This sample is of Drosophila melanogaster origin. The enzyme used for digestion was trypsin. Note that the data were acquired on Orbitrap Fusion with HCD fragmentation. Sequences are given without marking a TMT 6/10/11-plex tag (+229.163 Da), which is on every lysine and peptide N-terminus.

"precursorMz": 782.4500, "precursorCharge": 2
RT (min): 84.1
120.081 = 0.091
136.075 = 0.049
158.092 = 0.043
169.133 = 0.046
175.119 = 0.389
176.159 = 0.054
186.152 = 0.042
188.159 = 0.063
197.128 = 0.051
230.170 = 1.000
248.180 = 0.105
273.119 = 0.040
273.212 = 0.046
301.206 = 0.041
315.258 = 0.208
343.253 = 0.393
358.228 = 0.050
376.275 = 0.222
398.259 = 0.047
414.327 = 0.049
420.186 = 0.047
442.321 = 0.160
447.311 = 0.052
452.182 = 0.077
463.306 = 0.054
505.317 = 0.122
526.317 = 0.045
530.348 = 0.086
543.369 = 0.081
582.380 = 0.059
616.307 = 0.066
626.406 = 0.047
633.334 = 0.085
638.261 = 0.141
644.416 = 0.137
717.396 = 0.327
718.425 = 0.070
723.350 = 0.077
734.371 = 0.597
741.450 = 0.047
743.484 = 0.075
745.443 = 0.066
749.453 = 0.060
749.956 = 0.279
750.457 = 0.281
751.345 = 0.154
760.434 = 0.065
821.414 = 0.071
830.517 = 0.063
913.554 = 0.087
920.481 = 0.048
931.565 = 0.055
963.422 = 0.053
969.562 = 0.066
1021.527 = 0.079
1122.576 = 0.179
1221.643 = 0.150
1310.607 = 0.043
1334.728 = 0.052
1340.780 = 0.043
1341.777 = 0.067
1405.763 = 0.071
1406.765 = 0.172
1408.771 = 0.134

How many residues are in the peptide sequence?
A total of 12 residues.

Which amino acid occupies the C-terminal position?
Arginine, symbol R.

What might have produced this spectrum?
LVTTVSTPVFDR - confident, 99%

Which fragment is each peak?
175.119 is y1, 633.334 is y5, 821.414 is y7, 920.481 is y8, 1021.527 is y9, 1122.576 is y10, 1221.643 is y11, 343.253 is b1, 442.321 is b2, 543.369 is b3, 644.416 is b4, 743.484 is b5, 830.517 is b6, 931.565 is b7, 158.092 is y1-NH3, 273.119 is y2-NH3, 420.186 is y3-NH3, 616.307 is y5-NH3, 626.406 is b4-H2O, 913.554 is b7-H2O, 315.258 is a1, 414.327 is a2, 169.133 is PV-CO internal, 197.128 is PV internal, 120.081 is imm(F), 230.170 is whole tag

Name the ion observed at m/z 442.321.
The ion at m/z 442.321 is b2, corresponding to the first 2 residues (LV), charge 1+.

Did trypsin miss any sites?
There are none.

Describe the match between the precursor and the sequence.
The error is -1.1 ppm, given a calculated m/z of 782.4508.